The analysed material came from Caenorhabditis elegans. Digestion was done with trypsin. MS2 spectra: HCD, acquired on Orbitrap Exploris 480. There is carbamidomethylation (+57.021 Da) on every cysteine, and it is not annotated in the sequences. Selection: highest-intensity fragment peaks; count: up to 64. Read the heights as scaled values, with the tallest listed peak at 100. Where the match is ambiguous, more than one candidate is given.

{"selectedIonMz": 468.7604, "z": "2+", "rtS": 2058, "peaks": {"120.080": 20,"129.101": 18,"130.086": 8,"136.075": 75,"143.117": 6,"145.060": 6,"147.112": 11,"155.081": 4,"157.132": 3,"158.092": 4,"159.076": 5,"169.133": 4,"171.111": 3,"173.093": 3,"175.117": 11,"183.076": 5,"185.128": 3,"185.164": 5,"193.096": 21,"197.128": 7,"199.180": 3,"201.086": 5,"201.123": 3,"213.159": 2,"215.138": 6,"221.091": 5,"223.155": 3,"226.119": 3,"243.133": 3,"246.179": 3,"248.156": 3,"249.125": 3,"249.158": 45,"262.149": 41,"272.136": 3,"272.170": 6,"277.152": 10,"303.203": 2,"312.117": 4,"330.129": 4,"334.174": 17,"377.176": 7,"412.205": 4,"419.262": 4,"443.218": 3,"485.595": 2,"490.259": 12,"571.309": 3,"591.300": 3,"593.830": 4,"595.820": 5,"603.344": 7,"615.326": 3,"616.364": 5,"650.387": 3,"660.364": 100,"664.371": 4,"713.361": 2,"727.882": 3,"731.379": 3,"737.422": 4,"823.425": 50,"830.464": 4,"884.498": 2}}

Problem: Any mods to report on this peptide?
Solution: No modification to report.

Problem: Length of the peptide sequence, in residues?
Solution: It contains 8 residues.

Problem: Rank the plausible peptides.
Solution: IYGLIDSR [very strong, 99%]

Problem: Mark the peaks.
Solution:
mz,ion
136.075,immonium Y
143.117,internal-GL-CO
158.092,y1-NH3+
171.111,internal-GL
175.117,y1+
193.096,internal-YG-CO
221.091,internal-YG
249.158,a2+
262.149,y2+
277.152,b2+
334.174,b3+
377.176,y3+
490.259,y4+
603.344,y5+
660.364,y6+
823.425,y7+

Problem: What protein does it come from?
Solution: F-box domain-containing protein (C39B5.2, Q9N5W7), residues 216 to 223.